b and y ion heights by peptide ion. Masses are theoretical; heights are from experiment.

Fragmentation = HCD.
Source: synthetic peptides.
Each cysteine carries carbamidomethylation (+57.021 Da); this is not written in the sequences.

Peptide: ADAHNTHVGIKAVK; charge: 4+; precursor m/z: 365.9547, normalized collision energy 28
147.113 | 61 y1
159.113 | 6 y3 2+
187.071 | 37 b2
198.087 | 2 b4 2+
223.160 | 4 y4 2+
246.181 | 24 y2
279.702 | 2 y5 2+
308.213 | 14 y6 2+
317.218 | 38 y3
356.217 | 3 y10 3+
357.747 | 25 y7 2+
374.162 | 17 b7 2+
382.200 | 1 b11 3+
395.167 | 4 b4
401.903 | 82 y11 3+
423.696 | 6 b8 2+
425.582 | 63 y12 3+
438.902 | 3 b13 3+
445.313 | 20 y4
452.207 | 29 b9 2+
463.925 | 100 y13 3+
476.801 | 8 y9 2+
508.749 | 6 b10 2+
533.822 | 33 y10 2+
558.397 | 8 y5
572.797 | 26 b11 2+
602.352 | 24 y11 2+
610.258 | 3 b6
615.419 | 86 y6
714.487 | 28 y7
747.317 | 6 b7
846.385 | 2 b8
851.546 | 2 y8
903.407 | 3 b9
952.594 | 3 y9

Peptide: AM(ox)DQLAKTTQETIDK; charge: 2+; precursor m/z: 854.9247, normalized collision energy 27
147.113 | 44 y1
262.140 | 65 y2
462.165 | 40 b4
476.271 | 51 y4
575.249 | 39 b5
688.375 | 45 y12 2+
745.888 | 52 y13 2+
935.468 | 87 y8
1063.563 | 42 y9
1134.600 | 100 y10
1247.684 | 70 y11

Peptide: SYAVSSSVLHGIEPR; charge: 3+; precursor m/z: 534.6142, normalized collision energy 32
175.119 | 18 y1
251.103 | 97 b2
272.172 | 80 y2
322.140 | 58 b3
354.693 | 24 y6 2+
401.214 | 12 y3
411.235 | 14 y7 2+
421.208 | 3 b4
460.769 | 5 y8 2+
504.285 | 15 y9 2+
514.298 | 7 y4
547.801 | 23 y10 2+
571.320 | 65 y5
591.317 | 100 y11 2+
640.852 | 48 y12 2+
676.370 | 87 y13 2+
708.379 | 72 y6
821.463 | 42 y7
920.531 | 11 y8
1007.563 | 7 y9
1094.595 | 7 y10
1181.627 | 18 y11

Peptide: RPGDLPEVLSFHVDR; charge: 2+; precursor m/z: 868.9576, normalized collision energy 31
175.119 | 69 y1
254.161 | 8 b2
290.146 | 2 y2
311.183 | 2 b3
383.198 | 2 b7 2+
389.214 | 2 y3
426.210 | 100 b4
432.732 | 1 b8 2+
526.273 | 4 y4
532.790 | 2 b10 2+
539.294 | 7 b5
673.342 | 2 y5
674.854 | 12 b12 2+
724.388 | 7 b13 2+
760.374 | 3 y6
765.389 | 9 b7
781.902 | 10 b14 2+
790.907 | 8 y14 2+
864.457 | 3 b8
873.458 | 2 y7
972.526 | 8 y8
977.541 | 4 b9
1064.573 | 2 b10
1101.569 | 1 y9
1198.621 | 17 y10
1211.642 | 10 b11
1311.706 | 60 y11
1348.701 | 2 b12
1483.754 | 6 y13
1562.796 | 31 b14
1580.807 | 11 y14

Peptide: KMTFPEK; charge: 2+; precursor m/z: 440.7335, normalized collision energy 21
147.113 | 27 y1
260.143 | 6 b2
276.155 | 3 y2
303.159 | 2 b5 2+
361.190 | 3 b3
373.208 | 30 y3
376.686 | 1 y6 2+
508.259 | 13 b4
520.277 | 9 y4
605.312 | 2 b5
621.324 | 61 y5
734.354 | 30 b6
752.365 | 100 y6

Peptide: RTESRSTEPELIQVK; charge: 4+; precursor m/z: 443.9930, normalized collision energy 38
147.113 | 100 y1
244.166 | 23 y4 2+
246.181 | 20 y2
315.670 | 5 b5 2+
374.240 | 11 y3
387.199 | 24 b3
409.709 | 27 b7 2+
474.231 | 96 b4
478.277 | 5 y8 2+
487.324 | 23 y4
522.757 | 11 b9 2+
587.278 | 31 b10 2+
600.408 | 13 y5
729.451 | 3 y6

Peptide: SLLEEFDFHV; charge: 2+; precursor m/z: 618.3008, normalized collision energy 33
201.123 | 100 b2
255.145 | 83 y2
314.207 | 16 b3
402.214 | 38 y3
443.250 | 4 b4
517.241 | 15 y4
664.309 | 29 y5
793.352 | 46 y6
922.394 | 61 y7
1035.478 | 58 y8

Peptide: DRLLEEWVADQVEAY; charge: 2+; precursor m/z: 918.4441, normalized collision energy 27
182.081 | 59 y1
253.118 | 47 y2
272.135 | 5 b2
382.161 | 21 y3
385.219 | 4 b3
471.738 | 7 b7 2+
481.229 | 9 y4
498.303 | 18 b4
521.272 | 31 b8 2+
556.790 | 24 b9 2+
609.288 | 5 y5
614.304 | 37 b10 2+
627.346 | 24 b5
678.333 | 51 b11 2+
724.315 | 3 y6
727.867 | 57 b12 2+
756.389 | 36 b6
792.389 | 24 b13 2+
795.352 | 6 y7
827.907 | 13 b14 2+
894.420 | 3 y8
942.468 | 47 b7
1041.536 | 100 b8
1080.500 | 2 y9
1112.573 | 49 b9
1227.600 | 32 b10
1355.659 | 45 b11
1454.727 | 44 b12
1583.770 | 21 b13
1654.807 | 3 b14

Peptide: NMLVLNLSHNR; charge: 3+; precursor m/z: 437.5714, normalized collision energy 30
175.119 | 31 y1
213.614 | 7 y3 2+
246.091 | 28 b2
257.130 | 6 y4 2+
289.162 | 16 y2
313.672 | 4 y5 2+
359.175 | 18 b3
370.694 | 33 y6 2+
426.221 | 44 y3
427.236 | 73 y7 2+
476.770 | 63 y8 2+
513.253 | 92 y4
533.312 | 21 y9 2+
598.832 | 4 y10 2+
626.337 | 49 y5
740.380 | 100 y6
853.464 | 69 y7
952.532 | 6 y8

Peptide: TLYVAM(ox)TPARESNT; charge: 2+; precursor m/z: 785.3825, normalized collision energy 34
120.066 | 2 y1
215.139 | 100 b2
234.108 | 3 y2
321.140 | 1 y3
378.202 | 57 b3
387.691 | 1 y7 2+
438.215 | 1 y8 2+
450.183 | 1 y4
477.271 | 6 b4
547.251 | 1 y10 2+
548.308 | 3 b5
606.284 | 5 y5
677.321 | 3 y6
678.317 | 1 y12 2+
695.343 | 1 b6
774.374 | 50 y7
796.391 | 1 b7
875.422 | 22 y8
1022.457 | 15 y9
1093.494 | 29 y10
1120.582 | 1 b10
1192.563 | 13 y11
1249.625 | 1 b11
1336.657 | 1 b12
1355.626 | 7 y12

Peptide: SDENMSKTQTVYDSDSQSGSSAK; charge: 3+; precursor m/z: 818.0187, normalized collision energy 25
203.066 | 10 b2
305.182 | 9 y3
446.152 | 13 b4
449.235 | 11 y5
511.216 | 10 b9 2+
536.267 | 11 y6
561.740 | 19 b10 2+
577.192 | 18 b5
616.257 | 38 y12 2+
664.326 | 10 y7
665.792 | 9 y13 2+
751.358 | 32 y8
866.385 | 21 y9
938.432 | 14 y18 2+
953.417 | 55 y10
1003.952 | 9 y19 2+
1060.974 | 11 y20 2+
1068.444 | 69 y11
1122.473 | 13 b10
1221.542 | 38 b11
1231.507 | 100 y12

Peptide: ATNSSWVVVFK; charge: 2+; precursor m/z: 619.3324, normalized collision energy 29
147.113 | 31 y1
173.092 | 67 b2
287.135 | 8 b3
294.181 | 72 y2
374.167 | 8 b4
389.237 | 4 y6 2+
393.250 | 60 y3
492.318 | 49 y4
591.386 | 47 y5
777.466 | 88 y6
864.498 | 77 y7
951.530 | 71 y8
1065.573 | 100 y9

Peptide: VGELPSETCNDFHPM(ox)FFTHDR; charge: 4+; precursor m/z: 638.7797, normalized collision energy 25
157.097 | 8 b2
175.119 | 3 y1
286.140 | 28 b3
399.224 | 15 b4
427.205 | 1 y3
450.873 | 1 y10 3+
496.277 | 1 b5
528.253 | 1 y4
533.742 | 5 y8 2+
580.573 | 2 y13 3+
583.309 | 1 b6
602.272 | 1 y9 2+
614.256 | 6 y14 3+
675.806 | 6 y10 2+
686.281 | 2 y16 3+
712.351 | 3 b7
718.632 | 100 y17 3+
733.320 | 1 y11 2+
756.326 | 8 y18 3+
790.341 | 8 y12 2+
813.399 | 1 b8
870.356 | 7 y13 2+
920.880 | 7 y14 2+
985.401 | 2 y15 2+
1028.917 | 4 y16 2+
1066.477 | 2 y8
1077.444 | 3 y17 2+

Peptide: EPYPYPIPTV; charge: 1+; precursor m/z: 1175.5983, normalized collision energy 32
219.134 | 7 y2
227.103 | 5 b2
316.187 | 100 y3
390.166 | 10 b3
429.271 | 2 y4
487.219 | 15 b4
526.324 | 15 y5
650.282 | 7 b5
689.387 | 5 y6
747.335 | 3 b6
786.440 | 10 y7
860.419 | 6 b7
949.503 | 4 y8